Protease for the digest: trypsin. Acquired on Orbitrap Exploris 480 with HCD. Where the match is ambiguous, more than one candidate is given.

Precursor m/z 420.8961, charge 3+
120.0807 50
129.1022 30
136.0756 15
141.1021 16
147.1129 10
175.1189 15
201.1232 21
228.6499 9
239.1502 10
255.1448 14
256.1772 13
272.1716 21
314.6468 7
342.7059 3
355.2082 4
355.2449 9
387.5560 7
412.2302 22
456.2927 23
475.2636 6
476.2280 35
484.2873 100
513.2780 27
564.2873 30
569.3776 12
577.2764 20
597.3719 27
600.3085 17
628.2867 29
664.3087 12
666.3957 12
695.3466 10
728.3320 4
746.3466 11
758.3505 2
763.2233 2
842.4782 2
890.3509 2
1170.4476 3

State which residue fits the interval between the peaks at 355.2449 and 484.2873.
Gap: 129.0424 | Match: glutamate (E) | Residue mass: 129.0426

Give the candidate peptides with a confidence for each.
#1 VRVELSTGM[Oxidation]PR, 99%

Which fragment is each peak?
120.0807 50 b2-NH3^2+
129.1022 30 ?
136.0756 15 ?
141.1021 16 ?
147.1129 10 ?
175.1189 15 y1
201.1232 21 int. LS
228.6499 9 ?
239.1502 10 b2-NH3
255.1448 14 y2-NH3
256.1772 13 b2
272.1716 21 y2
314.6468 7 ?
342.7059 3 b6^2+
355.2082 4 y3-CH4SO
355.2449 9 b3
387.5560 7 ?
412.2302 22 y4-CH4SO
456.2927 23 a4
475.2636 6 ?
476.2280 35 y4
484.2873 100 b4
513.2780 27 y5-CH4SO
564.2873 30 ?
569.3776 12 a5
577.2764 20 y5
597.3719 27 b5
600.3085 17 y6-CH4SO
628.2867 29 ?
664.3087 12 y6
666.3957 12 b6-H2O
695.3466 10 ?
728.3320 4 ?
746.3466 11 ?
758.3505 2 ?
763.2233 2 ?
842.4782 2 b8
890.3509 2 ?
1170.4476 3 ?